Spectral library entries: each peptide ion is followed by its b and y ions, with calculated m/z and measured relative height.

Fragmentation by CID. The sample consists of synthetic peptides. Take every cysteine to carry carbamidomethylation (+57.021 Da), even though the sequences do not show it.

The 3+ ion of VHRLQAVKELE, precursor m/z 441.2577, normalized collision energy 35
148.060 : 76 <y1>
197.121 : 57 <b3^2+>
237.135 : 170 <b2>
261.145 : 57 <y2>
309.179 : 19 <y5^2+>
317.693 : 132 <b5^2+>
353.211 : 94 <b6^2+>
390.187 : 57 <y3>
393.236 : 113 <b3>
402.746 : 208 <b7^2+>
408.727 : 208 <y7^2+>
466.793 : 19 <b8^2+>
506.320 : 38 <b4>
518.282 : 38 <y4>
531.314 : 245 <b9^2+>
543.319 : 547 <y9^2+>
587.856 : 453 <b10^2+>
611.849 : 1000 <y10^2+>
617.350 : 76 <y5>
634.378 : 19 <b5>
688.388 : 94 <y6>
705.415 : 38 <b6>
804.484 : 76 <b7>

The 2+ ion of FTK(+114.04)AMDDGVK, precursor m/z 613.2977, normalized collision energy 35
249.123 : 60 <b2>
303.203 : 220 <y3>
418.230 : 290 <y4>
489.240 : 1000 <y8^2+>
490.711 : 10 <b8^2+>
491.261 : 360 <b3>
533.257 : 200 <y5>
540.245 : 380 <b9^2+>
562.298 : 170 <b4>
664.297 : 400 <y6>
693.339 : 90 <b5>
735.334 : 900 <y7>
808.366 : 140 <b6>
923.393 : 110 <b7>
977.472 : 290 <y8>
980.414 : 10 <b8>
1078.520 : 20 <y9>
1079.483 : 110 <b9>

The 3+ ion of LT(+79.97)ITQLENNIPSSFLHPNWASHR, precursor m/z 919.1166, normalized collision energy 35
399.210 : 10 <y3>
408.189 : 10 <b3>
434.215 : 20 <y7^2+>
502.744 : 50 <y8^2+>
509.237 : 10 <b4>
559.286 : 10 <y9^2+>
632.820 : 20 <y10^2+>
637.296 : 20 <b5>
656.326 : 10 <y5>
676.336 : 30 <y11^2+>
719.852 : 20 <y12^2+>
750.380 : 30 <b6>
768.379 : 1000 <y13^2+>
824.921 : 263 <y14^2+>
867.422 : 202 <y7>
879.422 : 20 <b7>
881.942 : 273 <y15^2+>
938.964 : 505 <y16^2+>
944.964 : 20 <b16^2+>
993.465 : 30 <b8>
1003.485 : 899 <y17^2+>
1004.481 : 283 <y8>
1050.512 : 10 <b18^2+>
1060.027 : 283 <y18^2+>
1107.508 : 40 <b9>
1117.565 : 20 <y9>
1124.056 : 242 <y19^2+>
1174.580 : 616 <y20^2+>
1220.592 : 71 <b10>
1222.586 : 30 <b21^2+>
1231.122 : 91 <y21^2+>
1535.750 : 30 <y13>

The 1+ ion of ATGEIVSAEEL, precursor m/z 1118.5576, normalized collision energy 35
359.156 : 10 <b4>
472.240 : 40 <b5>
548.256 : 40 <y5>
571.309 : 180 <b6>
647.325 : 100 <y6>
658.341 : 70 <b7>
729.378 : 190 <b8>
760.409 : 60 <y7>
858.420 : 430 <b9>
946.473 : 30 <y9>
987.463 : 1000 <b10>
1047.520 : 20 <y10>

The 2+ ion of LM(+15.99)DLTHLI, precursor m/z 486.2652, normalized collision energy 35
242.150 : 30 <y4^2+>
245.186 : 110 <y2>
261.127 : 280 <b2>
298.692 : 10 <y5^2+>
356.205 : 20 <y6^2+>
364.176 : 340 <b6^2+>
376.154 : 170 <b3>
382.245 : 110 <y3>
420.718 : 840 <b7^2+>
429.723 : 540 <y7^2+>
590.285 : 30 <b5>
596.377 : 130 <y5>
711.404 : 1000 <y6>
727.344 : 300 <b6>
840.428 : 150 <b7>
858.439 : 140 <y7>

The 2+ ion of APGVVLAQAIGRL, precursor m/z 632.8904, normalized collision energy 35
226.119 : 40 <b3>
288.203 : 50 <y2>
325.187 : 160 <b4>
345.224 : 230 <y3>
424.255 : 140 <b5>
458.309 : 140 <y4>
520.335 : 60 <y10^2+>
529.346 : 160 <y5>
537.340 : 190 <b6>
548.846 : 10 <y11^2+>
567.343 : 1000 <b12^2+>
597.372 : 170 <y12^2+>
608.377 : 130 <b7>
657.404 : 210 <y6>
728.441 : 360 <y7>
736.435 : 90 <b8>
807.472 : 100 <b9>
841.525 : 430 <y8>
920.556 : 200 <b10>
940.594 : 510 <y9>
977.578 : 50 <b11>
1039.662 : 20 <y10>
1096.684 : 80 <y11>
1133.679 : 10 <b12>

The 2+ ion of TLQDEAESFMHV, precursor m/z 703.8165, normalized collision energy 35
215.139 : 52 <b2>
255.145 : 86 <y2>
343.198 : 52 <b3>
375.168 : 34 <y6^2+>
386.186 : 138 <y3>
458.225 : 69 <b4>
475.208 : 17 <y8^2+>
533.254 : 293 <y4>
587.267 : 672 <b5>
596.751 : 1000 <y10^2+>
620.286 : 535 <y5>
645.277 : 724 <b11^2+>
653.293 : 259 <y11^2+>
658.304 : 293 <b6>
749.329 : 259 <y6>
787.347 : 155 <b7>
820.366 : 293 <y7>
874.379 : 207 <b8>
949.408 : 138 <y8>
1021.447 : 69 <b9>
1064.435 : 414 <y9>
1152.488 : 34 <b10>
1192.494 : 259 <y10>

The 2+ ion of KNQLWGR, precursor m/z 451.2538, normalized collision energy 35
175.119 : 40 <y1>
232.140 : 90 <y2>
243.145 : 50 <b2>
330.185 : 20 <y5^2+>
371.204 : 20 <b3>
387.206 : 50 <y6^2+>
418.220 : 200 <y3>
484.288 : 30 <b4>
531.304 : 200 <y4>
659.362 : 290 <y5>
670.367 : 40 <b5>
727.389 : 20 <b6>
773.405 : 1000 <y6>

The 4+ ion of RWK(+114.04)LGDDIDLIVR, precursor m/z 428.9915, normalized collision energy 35
175.119 : 30 <y1>
194.139 : 60 <y3^2+>
233.475 : 10 <b4^3+>
250.681 : 110 <y4^2+>
274.187 : 790 <y2>
293.166 : 20 <b3^2+>
308.195 : 70 <y5^2+>
343.188 : 20 <b2>
349.708 : 80 <b4^2+>
366.861 : 10 <b8^3+>
378.219 : 10 <b5^2+>
387.271 : 430 <y3>
405.204 : 240 <b9^3+>
442.898 : 70 <b10^3+>
479.764 : 10 <y8^2+>
480.593 : 190 <b11^3+>
493.246 : 180 <b7^2+>
500.355 : 130 <y4>
508.275 : 10 <y9^2+>
513.616 : 60 <b12^3+>
549.788 : 200 <b8^2+>
564.817 : 20 <y10^2+>
607.302 : 560 <b9^2+>
615.382 : 90 <y5>
663.844 : 1000 <b10^2+>
720.386 : 30 <b11^2+>

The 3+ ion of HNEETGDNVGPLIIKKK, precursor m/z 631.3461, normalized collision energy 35
252.109 : 100 <b2>
258.697 : 20 <y4^2+>
275.208 : 60 <y2>
315.239 : 30 <y5^2+>
371.781 : 90 <y6^2+>
381.152 : 40 <b3>
392.149 : 20 <b7^2+>
403.303 : 30 <y3>
420.307 : 20 <y7^2+>
448.818 : 30 <y8^2+>
449.170 : 20 <b8^2+>
498.352 : 50 <y9^2+>
510.194 : 220 <b4>
516.387 : 60 <y4>
527.215 : 50 <b10^2+>
555.374 : 640 <y10^2+>
575.742 : 120 <b11^2+>
611.242 : 170 <b5>
612.887 : 1000 <y11^2+>
641.398 : 60 <y12^2+>
668.263 : 40 <b6>
688.826 : 50 <b13^2+>
691.922 : 210 <y13^2+>
742.555 : 60 <y6>
745.368 : 70 <b14^2+>
756.443 : 190 <y14^2+>
783.290 : 540 <b7>
809.415 : 50 <b15^2+>
820.965 : 380 <y15^2+>
839.608 : 40 <y7>
873.463 : 90 <b16^2+>
877.986 : 750 <y16^2+>
896.629 : 40 <y8>
897.333 : 20 <b8>
1109.740 : 30 <y10>
1150.476 : 30 <b11>
1263.560 : 10 <b12>

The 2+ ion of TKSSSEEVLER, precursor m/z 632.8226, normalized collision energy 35
230.150 : 120 <b2>
304.162 : 20 <y2>
317.182 : 40 <b3>
404.214 : 20 <b4>
417.246 : 60 <y3>
491.246 : 20 <b5>
516.314 : 60 <y4>
545.767 : 70 <b10^2+>
582.299 : 90 <y10^2+>
620.289 : 20 <b6>
645.357 : 60 <y5>
749.331 : 20 <b7>
774.399 : 70 <y6>
848.400 : 30 <b8>
861.431 : 110 <y7>
948.463 : 240 <y8>
961.484 : 30 <b9>
1035.495 : 1000 <y9>
1090.526 : 40 <b10>

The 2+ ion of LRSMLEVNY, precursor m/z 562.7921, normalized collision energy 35
182.081 : 140 <y1>
270.192 : 40 <b2>
296.124 : 480 <y2>
365.699 : 10 <b6^2+>
395.193 : 210 <y3>
415.234 : 170 <b7^2+>
472.255 : 510 <b8^2+>
488.265 : 80 <b4>
506.250 : 50 <y8^2+>
524.235 : 140 <y4>
601.349 : 290 <b5>
637.319 : 30 <y5>
730.392 : 570 <b6>
829.460 : 1000 <b7>
855.392 : 60 <y7>
943.503 : 450 <b8>